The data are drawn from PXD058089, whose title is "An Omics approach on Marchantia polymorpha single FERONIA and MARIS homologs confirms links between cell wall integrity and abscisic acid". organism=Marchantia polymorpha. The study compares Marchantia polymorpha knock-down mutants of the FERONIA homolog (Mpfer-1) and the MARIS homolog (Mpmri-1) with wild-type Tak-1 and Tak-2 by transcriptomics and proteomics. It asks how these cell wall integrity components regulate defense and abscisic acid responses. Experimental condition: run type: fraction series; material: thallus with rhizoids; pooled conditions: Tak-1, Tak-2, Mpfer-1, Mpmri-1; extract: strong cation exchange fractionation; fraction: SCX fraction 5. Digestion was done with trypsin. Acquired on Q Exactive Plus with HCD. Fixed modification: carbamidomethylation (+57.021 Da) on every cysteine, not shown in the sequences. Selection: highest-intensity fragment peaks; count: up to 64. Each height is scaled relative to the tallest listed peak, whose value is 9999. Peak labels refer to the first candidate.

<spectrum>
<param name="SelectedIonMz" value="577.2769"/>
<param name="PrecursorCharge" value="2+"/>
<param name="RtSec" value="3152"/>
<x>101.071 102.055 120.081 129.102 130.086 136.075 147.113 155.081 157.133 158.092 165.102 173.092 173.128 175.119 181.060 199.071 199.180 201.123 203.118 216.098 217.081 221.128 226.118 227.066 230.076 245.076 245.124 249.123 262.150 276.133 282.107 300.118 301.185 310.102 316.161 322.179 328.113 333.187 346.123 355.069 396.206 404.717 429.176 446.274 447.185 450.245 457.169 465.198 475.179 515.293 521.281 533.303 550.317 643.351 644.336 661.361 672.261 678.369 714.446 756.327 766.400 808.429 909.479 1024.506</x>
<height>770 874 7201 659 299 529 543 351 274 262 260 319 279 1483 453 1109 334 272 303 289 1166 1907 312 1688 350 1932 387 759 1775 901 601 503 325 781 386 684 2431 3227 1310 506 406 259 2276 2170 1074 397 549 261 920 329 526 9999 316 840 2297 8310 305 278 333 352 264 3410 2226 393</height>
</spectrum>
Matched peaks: 101.07 imm. Q; 102.06 a1; 120.08 imm. F; 158.09 y1-NH3; 173.13 int SL-CO; 175.12 y1; 201.12 int SL; 216.10 int QS; 217.08 a2; 221.13 int TF-CO; 227.07 b2-H2O; 245.08 b2; 245.12 y2-NH3; 249.12 int TF; 262.15 y2; 276.13 int FQ; 316.16 y3-NH3; 322.18 y6-H2O^2; 328.11 b3-H2O; 333.19 y3; 346.12 b3; 396.21 y7-NH3^2; 404.72 y7^2; 446.27 y4; 475.18 b4-H2O; 515.29 y5-H2O; 533.30 y5; 643.35 y6-H2O; 644.34 y6-NH3; 661.36 y6; 808.43 y7; 909.48 y8; 1024.51 y9
Possible identities:
1. EDTFQSLASR (confident)
Calculated mass: 1152.5411 Da | Share of listed intensity explained: 80% | Cleavages seen: 9 of 9 | Source protein: TIP41-like protein (AXG93_1847s1060, A0A176VI90) | Protein positions: 278-287 | Species: Marchantia polymorpha | Neutral mass: 1152.539 Da | Order taken from the database: none